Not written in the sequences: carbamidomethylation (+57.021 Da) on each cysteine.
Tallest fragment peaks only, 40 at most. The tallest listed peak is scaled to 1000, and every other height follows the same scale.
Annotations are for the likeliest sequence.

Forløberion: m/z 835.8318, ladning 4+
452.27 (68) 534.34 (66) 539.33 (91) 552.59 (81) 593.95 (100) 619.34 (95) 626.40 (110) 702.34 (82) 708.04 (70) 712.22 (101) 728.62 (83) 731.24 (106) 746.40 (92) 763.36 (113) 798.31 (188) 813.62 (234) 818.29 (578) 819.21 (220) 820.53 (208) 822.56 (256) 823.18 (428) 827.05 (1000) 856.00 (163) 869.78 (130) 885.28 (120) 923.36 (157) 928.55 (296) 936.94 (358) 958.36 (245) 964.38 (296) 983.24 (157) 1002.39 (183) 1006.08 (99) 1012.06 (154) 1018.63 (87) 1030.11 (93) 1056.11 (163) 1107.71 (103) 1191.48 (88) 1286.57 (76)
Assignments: y5 = 539.33; y6 = 626.40; y26+++ = 746.40; y8 = 798.31; y29+++ = 813.62; y20-H2O++ = 856.00; y9 = 885.28; y22++ = 936.94; y36+++ = 1012.06; y23++ = 1018.63
Leading candidate: GSYGSGGSSYGSGGGSYGSGGGGGGHGSYGSGS[+27.9949]SSGGYR 20%; or GSYGSGGSSYGSGGGSYGSGGGGGGHGSYGSGSS[+27.9949]SGGYR 5%
Observed mass: 3339.298 Da

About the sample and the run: The biological material was derived from Arabidopsis thaliana. Digestion protease: trypsin. Instrument of acquisition: LTQ Orbitrap Velos. Low-resolution MS/MS; allow 0.5 m/z on fragment masses.